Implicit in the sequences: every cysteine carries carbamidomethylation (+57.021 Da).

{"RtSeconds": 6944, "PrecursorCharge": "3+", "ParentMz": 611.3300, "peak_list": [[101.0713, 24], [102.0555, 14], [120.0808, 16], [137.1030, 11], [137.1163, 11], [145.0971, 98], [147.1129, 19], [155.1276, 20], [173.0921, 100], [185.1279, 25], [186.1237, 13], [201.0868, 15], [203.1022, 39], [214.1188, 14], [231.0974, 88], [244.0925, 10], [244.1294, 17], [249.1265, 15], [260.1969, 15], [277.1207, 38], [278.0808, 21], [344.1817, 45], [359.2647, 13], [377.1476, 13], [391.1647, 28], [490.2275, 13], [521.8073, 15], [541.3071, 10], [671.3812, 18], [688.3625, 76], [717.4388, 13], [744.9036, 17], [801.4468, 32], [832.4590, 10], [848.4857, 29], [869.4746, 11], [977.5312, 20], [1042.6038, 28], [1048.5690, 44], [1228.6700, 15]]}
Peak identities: y1 +K at 147.1129, y2 +L at 260.1969, y3 +V at 359.2647, y7 at 848.4857, y8 +E at 977.5312, y9 +A at 1048.5690, a2 at 244.1294, imm. E at 102.0555, imm. F at 120.0808
Peptide call: (+43.01)-EVALRATAENEFVVLK (90%)
PTMs: carbamylation on the N-terminus
Molecular formula: C81H134N22O26
Calculated mass: 1830.9840 Da
Error: -8.6 ppm
Explained intensity: 17%
Backbone bonds with an ion: 6 of 15
From protein: Keratin, type II cuticular Hb5 (KRT85, P78386)
Residues: 214-229
Taxon: Homo sapiens
Stretches of unproven order: E1-T7, N10-V13

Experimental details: Species: Homo sapiens. Ions fragmented via HCD.